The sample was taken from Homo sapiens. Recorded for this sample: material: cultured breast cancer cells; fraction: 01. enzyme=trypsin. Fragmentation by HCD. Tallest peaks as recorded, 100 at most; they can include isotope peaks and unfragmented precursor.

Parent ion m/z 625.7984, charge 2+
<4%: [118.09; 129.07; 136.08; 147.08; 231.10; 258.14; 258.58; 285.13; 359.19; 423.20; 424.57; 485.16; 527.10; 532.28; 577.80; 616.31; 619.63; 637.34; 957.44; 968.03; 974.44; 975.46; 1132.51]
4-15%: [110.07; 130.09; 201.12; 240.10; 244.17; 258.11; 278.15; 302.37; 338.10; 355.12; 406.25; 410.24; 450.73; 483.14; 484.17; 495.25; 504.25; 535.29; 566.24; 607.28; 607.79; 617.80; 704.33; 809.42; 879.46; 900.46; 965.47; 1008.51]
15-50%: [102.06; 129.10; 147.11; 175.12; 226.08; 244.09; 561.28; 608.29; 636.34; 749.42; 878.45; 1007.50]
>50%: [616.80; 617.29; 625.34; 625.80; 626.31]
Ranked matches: {"ENEELTEKMK": "confident"}
Modified residues: none; Formula: C51H87N13O21S; Precursor error: -3.0 ppm; Intensity explained: 67%; Bond coverage: 9 of 9; From protein: Rho-associated protein kinase 1 (ROCK1, Q13464); Species: Homo sapiens; Neutral mass: 1249.582 Da; Residues the ladder does not order: none
Fragment annotation:
a1+ 102.06
y1-H2O+ 129.10
y1-NH3+ 130.09
y1+ 147.11
b2-H2O+ 226.08
internal TE 231.10
b2+ 244.09
internal EK 258.14
y2+ 278.15
b3-H2O+ 355.12
internal TEK 359.19
y3+ 406.25
b4-H2O+ 484.17
b4-NH3+ 485.16
y8-H2O++ 495.25
y8++ 504.25
y4+ 535.29
y9++ 561.28
precursor-H2O++ 616.80
precursor-H2O++ isotope 617.29
precursor++ 625.80
precursor++ isotope 626.31
y5+ 636.34
y5+ isotope 637.34
y6+ 749.42
y7+ 878.45
y7+ isotope 879.46
y8+ 1007.50
y8+ isotope 1008.51